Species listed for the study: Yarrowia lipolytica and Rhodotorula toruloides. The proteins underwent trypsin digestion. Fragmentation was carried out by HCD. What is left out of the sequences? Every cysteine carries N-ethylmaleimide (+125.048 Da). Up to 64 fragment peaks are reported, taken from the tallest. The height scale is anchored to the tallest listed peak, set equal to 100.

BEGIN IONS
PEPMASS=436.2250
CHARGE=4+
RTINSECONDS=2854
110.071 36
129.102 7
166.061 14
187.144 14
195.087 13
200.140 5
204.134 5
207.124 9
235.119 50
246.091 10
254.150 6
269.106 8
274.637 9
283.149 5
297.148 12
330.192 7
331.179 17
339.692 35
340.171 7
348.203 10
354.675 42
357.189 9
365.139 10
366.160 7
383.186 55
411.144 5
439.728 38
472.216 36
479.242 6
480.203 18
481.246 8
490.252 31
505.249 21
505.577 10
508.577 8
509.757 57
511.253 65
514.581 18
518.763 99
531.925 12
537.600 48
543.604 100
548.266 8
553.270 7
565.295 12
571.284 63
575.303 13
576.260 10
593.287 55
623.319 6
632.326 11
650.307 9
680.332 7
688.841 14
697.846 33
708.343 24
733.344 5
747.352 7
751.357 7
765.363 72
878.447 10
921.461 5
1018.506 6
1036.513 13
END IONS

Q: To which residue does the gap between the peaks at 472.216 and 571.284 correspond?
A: Observed difference: 99.068. Matching residue: valine (V). Residue mass: 99.068.

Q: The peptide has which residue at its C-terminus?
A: K = lysine.

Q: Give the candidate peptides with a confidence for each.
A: LPHMNIGTIGHVDH(+15.99)GK, probability 0.90

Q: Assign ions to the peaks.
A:
* 543.604 = y_15^3
* 518.763 = y_10^2
* 765.363 = y_7
* 511.253 = y_14^3
* 571.284 = y_5
* 509.757 = y_10-H2O^2
* 593.287 = b_5
* 383.186 = y_7^2
* 235.119 = PH internal
* 354.675 = y_6^2
* 439.728 = y_8^2
* 472.216 = y_4
* 110.071 = imm. H
* 697.846 = y_13^2
* 490.252 = y_9^2
* 708.343 = y_6
* 480.203 = PHMN internal
* 688.841 = y_13-H2O^2
* 575.303 = y_11^2
* 1036.513 = y_10
* 195.087 = GH internal
* 565.295 = a_5
* 297.148 = b_5^2
* 632.326 = y_12^2
* 348.203 = b_3
* 576.260 = b_5-NH3
* 246.091 = MN internal
* 878.447 = y_8
* 650.307 = PHMNIG internal
* 207.124 = PH-CO internal
* 357.189 = y_3
* 481.246 = y_9-H2O^2
* 269.106 = HM internal
* 129.102 = y_1-H2O
* 553.270 = y_5-H2O
* 366.160 = PHM internal
* 330.192 = b_3-H2O
* 747.352 = y_7-H2O
* 479.242 = b_4
* 623.319 = y_12-H2O^2
* 1018.506 = y_10-H2O
* 204.134 = y_2

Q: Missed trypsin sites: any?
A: The peptide contains none.

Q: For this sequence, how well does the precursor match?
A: The calculated m/z is 436.2255, so the error is -1.2 ppm.

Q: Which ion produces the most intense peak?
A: The peak at m/z 543.604 is y_15^3: the last 15 residues (PHMNIGTIGHVDHGK), charge 3+.